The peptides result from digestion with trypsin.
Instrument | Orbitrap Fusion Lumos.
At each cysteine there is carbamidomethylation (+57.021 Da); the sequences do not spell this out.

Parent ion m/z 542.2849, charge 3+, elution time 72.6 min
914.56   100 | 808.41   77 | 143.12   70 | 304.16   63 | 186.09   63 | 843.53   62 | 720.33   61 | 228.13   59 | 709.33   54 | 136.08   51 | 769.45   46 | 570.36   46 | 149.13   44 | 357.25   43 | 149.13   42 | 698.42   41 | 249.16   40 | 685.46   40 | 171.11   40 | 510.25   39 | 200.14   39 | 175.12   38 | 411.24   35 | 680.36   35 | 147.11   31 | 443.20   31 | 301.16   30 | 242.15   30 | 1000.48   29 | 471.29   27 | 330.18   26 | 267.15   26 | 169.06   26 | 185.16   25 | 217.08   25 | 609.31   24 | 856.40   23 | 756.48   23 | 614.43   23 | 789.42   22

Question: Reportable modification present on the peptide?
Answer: No, there is none to report.

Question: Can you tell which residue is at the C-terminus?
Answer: Lysine, K.

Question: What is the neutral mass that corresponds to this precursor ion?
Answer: 1623.833 Da [(m/z − 1.00728) × 3].

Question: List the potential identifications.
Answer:
1. GQHLSDAFAQVNPLK (very high)

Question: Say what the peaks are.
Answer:
ion	m/z
y1	147.11
y3	357.25
y4	471.29
y5	570.36
y6	698.42
y7	769.45
b2	186.09
b7	709.33
b8	856.40
b2-NH3	169.06
Apparently also in the isolation window: YLQAVGMFR (2+), giving y1 175.12, y4 510.25, y5 609.31, y6 680.36, y7 808.41